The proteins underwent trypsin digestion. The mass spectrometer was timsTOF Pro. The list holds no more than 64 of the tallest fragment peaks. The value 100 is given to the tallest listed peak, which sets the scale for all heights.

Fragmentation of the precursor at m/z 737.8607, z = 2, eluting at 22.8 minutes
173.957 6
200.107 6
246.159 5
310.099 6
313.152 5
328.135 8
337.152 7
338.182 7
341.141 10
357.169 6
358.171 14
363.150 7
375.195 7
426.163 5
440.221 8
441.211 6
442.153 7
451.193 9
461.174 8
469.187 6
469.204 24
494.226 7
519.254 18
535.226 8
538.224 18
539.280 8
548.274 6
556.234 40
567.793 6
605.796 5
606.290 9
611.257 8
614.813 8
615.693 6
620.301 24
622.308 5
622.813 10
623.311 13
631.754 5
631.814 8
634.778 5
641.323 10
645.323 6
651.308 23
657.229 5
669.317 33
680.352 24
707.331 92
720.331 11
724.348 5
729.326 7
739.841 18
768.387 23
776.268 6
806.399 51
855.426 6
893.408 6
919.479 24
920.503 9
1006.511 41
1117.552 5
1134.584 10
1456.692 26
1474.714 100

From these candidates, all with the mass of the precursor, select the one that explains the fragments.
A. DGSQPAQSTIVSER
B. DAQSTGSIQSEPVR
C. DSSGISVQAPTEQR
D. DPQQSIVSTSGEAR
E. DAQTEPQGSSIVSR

Choice D, DPQQSIVSTSGEAR. Matches (b and y ions) = 3 for A, 1 for B, 1 for C, 18 for D and 1 for E.

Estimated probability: 0.99
Peak assignments:
246.16 → y2
313.15 → a3
341.14 → b3
358.17 → y3-NH3
375.20 → y3
441.21 → a4
451.19 → b4-H2O
469.20 → b4
519.25 → y5
538.22 → b5-H2O
556.23 → b5
567.79 → y11++
620.30 → y6
622.81 → y12-H2O++
623.31 → y12-NH3++
631.81 → y12++
641.32 → a6
651.31 → b6-H2O
669.32 → b6
680.35 → y13++
707.33 → y7
768.39 → b7
806.40 → y8
855.43 → b8
919.48 → y9
1006.51 → y10
1117.55 → y11-NH3
1134.58 → y11
1474.71 → precursor